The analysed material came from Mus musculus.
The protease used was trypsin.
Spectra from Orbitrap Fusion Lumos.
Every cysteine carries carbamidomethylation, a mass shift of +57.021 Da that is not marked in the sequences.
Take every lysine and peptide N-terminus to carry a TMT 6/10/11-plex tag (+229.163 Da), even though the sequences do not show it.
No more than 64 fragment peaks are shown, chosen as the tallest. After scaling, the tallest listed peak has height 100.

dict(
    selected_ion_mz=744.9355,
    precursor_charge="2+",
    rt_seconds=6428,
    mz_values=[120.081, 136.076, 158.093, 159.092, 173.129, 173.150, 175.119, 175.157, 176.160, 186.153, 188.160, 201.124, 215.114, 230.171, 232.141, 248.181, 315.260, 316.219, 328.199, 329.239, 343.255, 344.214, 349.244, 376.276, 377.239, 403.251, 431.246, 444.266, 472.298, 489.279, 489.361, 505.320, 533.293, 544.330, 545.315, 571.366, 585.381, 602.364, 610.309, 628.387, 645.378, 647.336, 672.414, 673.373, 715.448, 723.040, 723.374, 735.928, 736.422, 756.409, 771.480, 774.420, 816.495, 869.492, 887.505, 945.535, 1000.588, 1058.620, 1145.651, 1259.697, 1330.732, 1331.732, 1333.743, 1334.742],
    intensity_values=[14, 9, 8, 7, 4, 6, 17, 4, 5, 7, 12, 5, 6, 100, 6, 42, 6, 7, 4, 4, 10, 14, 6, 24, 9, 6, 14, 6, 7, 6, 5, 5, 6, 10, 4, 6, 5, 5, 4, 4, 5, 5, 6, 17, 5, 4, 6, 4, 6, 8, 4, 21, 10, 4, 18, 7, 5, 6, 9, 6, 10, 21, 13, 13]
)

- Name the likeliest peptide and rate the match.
  NSLETLLGSIGR
Certainty: 0.99

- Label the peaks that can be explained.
  y1-NH3 (158.093), y1 (175.119), y2-NH3 (215.114), tag ion (230.171), y2 (232.141), a1 (316.219), y3-NH3 (328.199), b1 (344.214), a2 (403.251), b2 (431.246), y5 (489.279), b3 (544.330), y6 (602.364), a4 (645.378), b4 (673.373), y7 (715.448), prec-H2O++ (735.928), prec-NH3++ (736.422), b5-H2O (756.409), b5 (774.420), y8 (816.495), b6-H2O (869.492), b6 (887.505), y9 (945.535), b7 (1000.588), y10 (1058.620), y11 (1145.651)

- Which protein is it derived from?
  COMM domain-containing protein 3 (Commd3, Q63829), residues 109 to 120.

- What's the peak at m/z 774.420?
  m/z 774.420 = b5; the first 5 residues (NSLET), charge 1+.

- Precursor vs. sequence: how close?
  The error is +3.6 ppm, given a calculated m/z of 744.9328.